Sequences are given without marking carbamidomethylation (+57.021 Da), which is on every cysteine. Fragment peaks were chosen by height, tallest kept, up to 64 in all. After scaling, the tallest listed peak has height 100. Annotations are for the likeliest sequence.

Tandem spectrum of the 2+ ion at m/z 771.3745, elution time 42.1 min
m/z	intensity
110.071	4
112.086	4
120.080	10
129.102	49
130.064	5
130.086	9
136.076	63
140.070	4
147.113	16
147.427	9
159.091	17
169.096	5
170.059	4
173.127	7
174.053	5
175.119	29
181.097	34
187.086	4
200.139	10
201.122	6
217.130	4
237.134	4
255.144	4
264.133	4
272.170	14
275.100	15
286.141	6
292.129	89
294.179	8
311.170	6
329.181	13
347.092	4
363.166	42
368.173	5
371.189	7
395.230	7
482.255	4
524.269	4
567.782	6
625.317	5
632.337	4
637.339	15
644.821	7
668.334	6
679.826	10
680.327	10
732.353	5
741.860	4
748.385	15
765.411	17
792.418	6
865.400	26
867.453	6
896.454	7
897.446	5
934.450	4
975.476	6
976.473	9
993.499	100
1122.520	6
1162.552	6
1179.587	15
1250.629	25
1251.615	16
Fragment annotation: immonium R-NH3 = 112.086 | immonium F = 120.080 | y1-H2O = 129.102 | y1-NH3 = 130.086 | immonium Y = 136.076 | y1 = 147.113 | immonium W = 159.091 | a2 = 264.133 | b2-NH3 = 275.100 | b2 = 292.129 | b3 = 363.166 | PMPR internal = 482.255 | y6-NH3 = 748.385 | y6 = 765.411 | y7 = 896.454 | y8-H2O = 975.476 | y8-NH3 = 976.473 | y8 = 993.499 | y9-NH3 = 1162.552 | y9 = 1179.587 | y10 = 1250.629
Peptide call: YQAWPMPRMFSK (0.98)
Theoretical neutral mass: 1540.7319 Da | Precursor mass error: +1.6 ppm | Share of listed intensity explained: 60% | Backbone bonds with an ion: 6 of 11 | Order not shown by the fragments: Y1-Q2, P7-S11

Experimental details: Sample conditions: run type: standard. Frag. method: HCD. The sample consists of synthetic peptides.